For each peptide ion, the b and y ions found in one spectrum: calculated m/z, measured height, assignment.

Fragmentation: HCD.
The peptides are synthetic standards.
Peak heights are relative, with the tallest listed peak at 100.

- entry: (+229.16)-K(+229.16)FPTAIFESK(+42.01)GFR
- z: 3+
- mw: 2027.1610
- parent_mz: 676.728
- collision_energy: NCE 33
mass/charge Abundance % Annotation
175.119     28          y1
294.218     34          b1^2
322.187     3           y2
367.752     89          b2^2
379.209     10          y3
416.278     7           b3^2
456.732     2           y7^2
466.802     46          b4^2
502.321     100         b5^2
549.314     6           y4
558.863     88          b6^2
587.428     13          b1
632.397     33          b7^2
636.346     43          y5
647.843     5           y11^2
696.918     53          b8^2
721.377     2           y12^2
734.497     10          b2
740.434     14          b9^2
765.389     24          y6
825.487     8           b10^2
853.998     15          b11^2
912.457     45          y7
927.532     6           b12^2
1003.634    4           b5
1025.542    16          y8
1096.579    14          y9
1116.718    4           b6
1197.626    7           y10
1294.679    18          y11
1441.747    5           y12
//

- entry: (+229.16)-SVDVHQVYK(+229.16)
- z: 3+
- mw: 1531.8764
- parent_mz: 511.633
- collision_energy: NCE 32
mass/charge Abundance % Annotation
270.173     5           y2^2
317.202     2           b1
376.276     28          y1
383.737     3           y4^2
384.216     48          b5^2
416.271     3           b2
448.245     80          b6^2
452.266     19          y5^2
497.780     19          b7^2
501.800     23          y6^2
531.298     100         b3
539.339     82          y2
579.311     1           b8^2
630.366     57          b4
638.407     52          y3
766.466     29          y4
767.425     22          b5
//

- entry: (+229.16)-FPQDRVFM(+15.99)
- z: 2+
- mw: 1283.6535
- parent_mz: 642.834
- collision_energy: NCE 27
mass/charge Abundance % Annotation
166.053     13          y1
313.122     21          y2
377.239     100         b1
437.243     17          b5^2
454.718     3           y7^2
486.777     9           b6^2
560.311     42          b7^2
568.291     40          y4
602.350     9           b3
717.377     39          b4
908.429     68          y7
//

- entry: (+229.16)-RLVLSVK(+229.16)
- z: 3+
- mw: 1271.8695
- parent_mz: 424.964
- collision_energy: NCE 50
mass/charge Abundance % Annotation
193.639     100         b1^2
250.181     13          b2^2
299.716     11          b3^2
356.258     3           b4^2
376.276     64          y1
386.271     40          b1
399.774     4           b5^2
444.310     1           y6^2
475.344     17          y2
499.355     10          b2
562.376     19          y3
598.424     12          b3
675.460     3           y4
711.508     5           b4
798.540     2           b5
//

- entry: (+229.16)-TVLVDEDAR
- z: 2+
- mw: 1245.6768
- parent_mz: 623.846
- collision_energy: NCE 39
mass/charge Abundance % Annotation
175.119     16          y1
246.156     100         y2
331.218     14          b1
361.183     5           y3
430.286     14          b2
490.226     10          y4
543.370     13          b3
605.253     1           y5
642.439     5           b4
704.321     1           y6
757.466     8           b5
817.405     2           y7
886.508     1           b6
916.473     2           y8
1001.535    7           b7
//

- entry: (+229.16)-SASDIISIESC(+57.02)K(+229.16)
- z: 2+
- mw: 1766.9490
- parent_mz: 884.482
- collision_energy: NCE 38
mass/charge Abundance % Annotation
317.202     19          b1
376.276     18          y1
388.239     12          b2
475.271     9           b3
536.306     12          y2
590.298     100         b4
623.338     31          y3
703.382     35          b5
752.381     23          y4
816.466     26          b6
865.465     9           y5
903.498     18          b7
952.497     33          y6
1016.583    4           b8
1065.581    16          y7
1145.625    11          b9
1178.665    15          y8
1232.657    3           b10
1293.692    3           y9
1380.724    5           y10
1392.688    1           b11
1451.761    4           y11
//

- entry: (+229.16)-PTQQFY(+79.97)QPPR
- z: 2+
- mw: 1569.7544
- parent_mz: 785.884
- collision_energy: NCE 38
mass/charge Abundance % Annotation
175.119     46          y1
272.172     24          y2
369.224     100         y3
428.271     28          b2
497.283     14          y4
556.329     35          b3
684.388     47          b4
740.313     10          y5
831.456     41          b5
887.381     17          y6
1015.440    2           y7
1074.486    26          b6
1143.498    2           y8
1202.544    34          b7
1244.546    11          y9
1299.597    5           b8
//

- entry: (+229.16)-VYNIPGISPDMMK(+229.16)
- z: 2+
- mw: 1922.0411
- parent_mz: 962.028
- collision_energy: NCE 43
mass/charge Abundance % Annotation
329.239     76          b1
376.276     32          y1
492.302     52          b2
507.316     16          y2
606.345     100         b3
638.357     27          y3
719.429     13          b4
753.384     4           y4
850.436     18          y5
873.503     4           b6
937.468     9           y6
1050.552    2           y7
1107.574    2           y8
1204.627    10          y9
//

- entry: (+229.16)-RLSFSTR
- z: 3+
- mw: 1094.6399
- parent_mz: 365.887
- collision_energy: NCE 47
mass/charge Abundance % Annotation
175.119     100         y1
193.639     21          b1^2
250.181     5           b2^2
276.167     15          y2
293.697     10          b3^2
363.199     38          y3
367.232     2           b4^2
386.271     3           b1
499.355     1           b2
510.267     11          y4
586.387     1           b3
597.299     12          y5
710.383     5           y6
//

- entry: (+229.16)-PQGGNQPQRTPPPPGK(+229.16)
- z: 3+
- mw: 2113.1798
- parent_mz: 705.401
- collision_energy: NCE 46
mass/charge Abundance % Annotation
265.679     7           y3^2
314.205     10          y4^2
376.276     17          y1
433.297     13          y2
455.282     23          b2
512.303     7           b3
530.350     62          y3
569.324     17          b4
596.823     9           b9^2
627.403     100         y4
647.347     5           b10^2
683.367     31          b5
724.456     45          y5
811.426     46          b6
821.508     24          y6
1036.537    11          b8
//

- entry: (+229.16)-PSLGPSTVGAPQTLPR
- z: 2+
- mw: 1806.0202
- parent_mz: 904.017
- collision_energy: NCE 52
mass/charge Abundance % Annotation
175.119     57          y1
272.172     44          y2
327.223     7           b1
385.256     14          y3
414.255     100         b2
486.303     4           y4
527.339     30          b3
584.361     52          b4
711.415     5           y6
768.445     9           b6
782.452     1           y7
839.473     4           y8
869.493     11          b7
968.561     3           b8
1025.583    7           b9
1096.620    1           b10
//

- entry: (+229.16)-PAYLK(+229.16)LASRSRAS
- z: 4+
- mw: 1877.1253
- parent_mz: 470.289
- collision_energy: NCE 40
mass/charge Abundance % Annotation
106.050     5           y1
177.087     2           y2
288.664     3           y5^2
333.188     4           y3
367.699     3           y7^2
398.260     58          b2
402.249     2           y9^3
420.220     12          y4
424.241     4           y8^2
439.944     2           y10^3
486.978     4           b9^3
494.298     2           y11^3
516.336     100         b5^2
517.977     6           y12^3
561.323     80          b3
572.878     18          b6^2
602.870     3           y9^2
608.397     4           b7^2
651.913     3           b8^2
659.412     5           y10^2
663.353     2           y6
674.407     11          b4
740.943     7           y11^2
776.462     9           y12^2
//

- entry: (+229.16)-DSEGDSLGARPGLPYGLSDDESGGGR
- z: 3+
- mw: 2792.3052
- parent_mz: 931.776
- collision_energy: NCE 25
mass/charge Abundance % Annotation
345.197     11          b1
433.215     22          y5
562.258     56          y6
609.302     44          b10^2
677.285     33          y7
733.320     67          b5
742.881     22          b13^2
1031.003    100         y21^2
1059.021    44          b19^2
1116.535    56          b20^2
1117.028    67          y23^2
1181.056    22          b21^2
1181.549    22          y24^2
1225.065    22          y25^2
1309.566    11          y13
//